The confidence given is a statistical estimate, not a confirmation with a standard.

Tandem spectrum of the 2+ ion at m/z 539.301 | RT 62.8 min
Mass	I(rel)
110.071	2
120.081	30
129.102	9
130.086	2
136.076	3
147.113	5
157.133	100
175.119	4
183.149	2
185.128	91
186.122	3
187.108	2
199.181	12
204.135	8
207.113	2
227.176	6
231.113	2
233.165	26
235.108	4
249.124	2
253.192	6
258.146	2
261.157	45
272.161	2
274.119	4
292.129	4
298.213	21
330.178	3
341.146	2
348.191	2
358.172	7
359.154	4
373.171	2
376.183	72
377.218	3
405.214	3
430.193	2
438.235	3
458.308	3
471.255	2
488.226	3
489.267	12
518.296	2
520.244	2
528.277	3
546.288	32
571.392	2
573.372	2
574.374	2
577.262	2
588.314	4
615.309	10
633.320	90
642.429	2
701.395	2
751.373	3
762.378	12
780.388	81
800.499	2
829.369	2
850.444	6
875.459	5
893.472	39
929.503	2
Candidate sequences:
  ALLFSGLN[Deamidated]GGK | 99%
Modifications: deamidation on N8 | Chemical formula: C49H80N12O15 | Explained intensity: 88% | Cleavages seen: 9 of 10 | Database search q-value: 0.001 | Organism: Dehalobacter restrictus | Measured neutral mass: 1076.587 Da | Order not shown by the fragments: A1-L2
Peaks accounted for: 147.11 is y1 +K | 204.14 is y2 +G | 261.16 is y3 +G | 376.18 is y4 +N[Deamidated] | 489.27 is y5 +L | 546.29 is y6 +G | 633.32 is y7 +S | 780.39 is y8 +F | 893.47 is y9 +L | 185.13 is b2 +AL | 298.21 is b3 +L | 129.10 is y1-H2O | 130.09 is y1-NH3 | 186.12 is y2-H2O | 187.11 is y2-NH3 | 358.17 is y4-H2O | 359.15 is y4-NH3 | 615.31 is y7-H2O | 762.38 is y8-H2O | 875.46 is y9-H2O | 438.24 is y9-H2O++ | 157.13 is a2 | 199.18 is internal-LL-CO | 207.11 is internal-FS-CO | 227.18 is internal-LL | 235.11 is internal-FS | 258.15 is internal-SGL | 274.12 is internal-FSG-H2O | 292.13 is internal-FSG | 330.18 is internal-LFS-H2O | 348.19 is internal-LFS | 373.17 is internal-SGLN[Deamidated] | 405.21 is internal-LFSG | 120.08 is immonium F

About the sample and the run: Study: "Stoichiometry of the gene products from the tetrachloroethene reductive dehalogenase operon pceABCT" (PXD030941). This one is from Dehalobacter restrictus. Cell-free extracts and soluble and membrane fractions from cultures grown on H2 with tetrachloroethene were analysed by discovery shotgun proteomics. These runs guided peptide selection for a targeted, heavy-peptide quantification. Peptides were produced with trypsin as the protease. Spectra were acquired by HCD fragmentation; the instrument was Orbitrap Exploris 480.